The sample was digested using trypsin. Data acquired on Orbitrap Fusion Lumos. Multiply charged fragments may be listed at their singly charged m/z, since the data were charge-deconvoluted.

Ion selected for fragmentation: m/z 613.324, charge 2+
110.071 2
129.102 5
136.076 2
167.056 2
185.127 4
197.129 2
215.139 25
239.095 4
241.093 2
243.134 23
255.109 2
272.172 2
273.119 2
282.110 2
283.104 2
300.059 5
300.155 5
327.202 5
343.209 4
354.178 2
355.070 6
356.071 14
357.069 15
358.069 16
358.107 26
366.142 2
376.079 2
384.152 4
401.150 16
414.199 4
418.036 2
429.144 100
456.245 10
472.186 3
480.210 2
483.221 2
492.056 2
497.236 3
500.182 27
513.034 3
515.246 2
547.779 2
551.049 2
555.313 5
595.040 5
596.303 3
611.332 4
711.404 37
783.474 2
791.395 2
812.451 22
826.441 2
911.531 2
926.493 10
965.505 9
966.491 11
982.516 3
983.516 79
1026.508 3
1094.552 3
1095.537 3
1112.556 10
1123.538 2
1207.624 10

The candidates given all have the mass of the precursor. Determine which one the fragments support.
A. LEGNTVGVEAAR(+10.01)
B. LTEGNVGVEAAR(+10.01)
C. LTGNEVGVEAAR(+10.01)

The answer is A, LEGNTVGVEAAR(+10.01).

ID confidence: 99%
Labelled peaks: {"y1": 185.127, "a2": 215.139, "b2": 243.134, "internal GNT-H2O": 255.109, "internal GNT": 273.119, "b3": 300.155, "y3": 327.202, "b4": 414.199, "y4": 456.245, "b5-H2O": 497.236, "b5": 515.246, "y11-H2O(2+)": 547.779, "y5": 555.313, "b6-H2O": 596.303, "y7": 711.404, "y8": 812.451, "y9": 926.493, "y10-H2O": 965.505, "y10-NH3": 966.491, "y10": 983.516, "y11-H2O": 1094.552, "y11-NH3": 1095.537, "y11": 1112.556}